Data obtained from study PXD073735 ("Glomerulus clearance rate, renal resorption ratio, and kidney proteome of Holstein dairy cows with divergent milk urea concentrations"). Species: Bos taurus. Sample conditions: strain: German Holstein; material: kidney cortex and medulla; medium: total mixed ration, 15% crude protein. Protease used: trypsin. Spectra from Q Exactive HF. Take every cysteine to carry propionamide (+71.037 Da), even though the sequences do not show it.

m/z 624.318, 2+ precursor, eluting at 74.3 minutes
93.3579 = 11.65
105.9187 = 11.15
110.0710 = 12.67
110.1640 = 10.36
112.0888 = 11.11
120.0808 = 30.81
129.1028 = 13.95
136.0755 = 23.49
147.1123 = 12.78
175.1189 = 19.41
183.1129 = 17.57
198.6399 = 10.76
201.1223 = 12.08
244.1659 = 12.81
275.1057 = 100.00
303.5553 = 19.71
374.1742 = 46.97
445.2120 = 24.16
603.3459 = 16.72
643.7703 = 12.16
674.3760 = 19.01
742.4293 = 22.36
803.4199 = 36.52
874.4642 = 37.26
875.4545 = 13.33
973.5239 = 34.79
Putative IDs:
1) (fo)-VM(ox)VAEALDISR, 90%
Formula: C52H90N14O19S
Monoisotopic mass: 1246.6227 Da
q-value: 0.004
Order taken from the database: V1-M2, L7-S10
Peak assignments: 175.1189: y1, 183.1129: IS-H2O internal, 201.1223: IS internal, 275.1057: b2, 374.1742: b3, 445.2120: b4, 603.3459: y5, 674.3760: y6, 803.4199: y7, 874.4642: y8, 973.5239: y9